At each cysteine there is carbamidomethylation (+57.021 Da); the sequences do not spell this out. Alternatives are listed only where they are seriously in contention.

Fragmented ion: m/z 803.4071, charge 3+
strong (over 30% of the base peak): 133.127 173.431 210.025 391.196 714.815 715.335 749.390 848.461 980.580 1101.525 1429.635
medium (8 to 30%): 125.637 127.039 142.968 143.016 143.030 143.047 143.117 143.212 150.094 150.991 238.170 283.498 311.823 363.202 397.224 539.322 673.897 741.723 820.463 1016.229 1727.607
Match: ADR(+6.02)ETVAVK(+4.03)PTENNEEEFTSK(+4.03) (fairly high, 90%)
Mods: a heavy SILAC label on R3, a SILAC label on K9 and a SILAC label on K21; Formula: C94[13C]6H152[2H]8N28O40; Calculated monoisotopic mass: 2407.2050 Da; Mass error: -2.3 ppm; Bond coverage: 5 of 20; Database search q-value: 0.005; Protein match: Eukaryotic translation initiation factor 5B (EIF5B, O60841); Position in protein: 74-94; Taxon: Homo sapiens
Interpreted peaks:
133.13  y1-H2O
238.17  y2
539.32  b10++
749.39  b7
820.46  a8
848.46  b8
980.58  b9

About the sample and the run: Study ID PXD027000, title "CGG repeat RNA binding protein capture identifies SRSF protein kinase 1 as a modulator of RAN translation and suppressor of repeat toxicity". The sample originates from Homo sapiens. Sample details: strain: HEK293T; material: cells; extract: FLAG pull-down of PP7-tagged RNA. The peptides come from proteins digested with trypsin. The mass spectrometer used was Orbitrap Fusion, with HCD as the fragmentation method.